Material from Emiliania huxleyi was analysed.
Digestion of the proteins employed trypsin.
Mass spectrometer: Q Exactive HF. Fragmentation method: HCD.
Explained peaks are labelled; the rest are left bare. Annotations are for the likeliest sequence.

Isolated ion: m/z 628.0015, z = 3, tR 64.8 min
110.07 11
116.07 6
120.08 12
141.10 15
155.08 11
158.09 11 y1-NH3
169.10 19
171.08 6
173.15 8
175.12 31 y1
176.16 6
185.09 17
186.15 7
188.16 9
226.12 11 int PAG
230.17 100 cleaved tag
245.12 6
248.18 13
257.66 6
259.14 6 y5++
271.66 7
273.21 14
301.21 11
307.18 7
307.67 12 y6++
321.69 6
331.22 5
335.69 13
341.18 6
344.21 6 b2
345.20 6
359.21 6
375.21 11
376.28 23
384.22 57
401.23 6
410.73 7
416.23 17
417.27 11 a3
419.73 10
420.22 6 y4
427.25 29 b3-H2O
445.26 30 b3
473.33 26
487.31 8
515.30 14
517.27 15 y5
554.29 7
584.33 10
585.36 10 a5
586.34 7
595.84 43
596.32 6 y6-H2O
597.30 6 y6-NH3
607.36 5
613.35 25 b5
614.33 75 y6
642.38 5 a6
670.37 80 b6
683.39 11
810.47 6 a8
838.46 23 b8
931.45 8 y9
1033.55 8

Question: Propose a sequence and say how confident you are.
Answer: [TMT6plex]-GGTPAGPAISTEPPSGTR [0.99]

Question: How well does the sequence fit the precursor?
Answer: Calculated m/z: 628.0004; error: +1.7 ppm.

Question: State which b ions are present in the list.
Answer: b2, b3, b5, b6 and b8.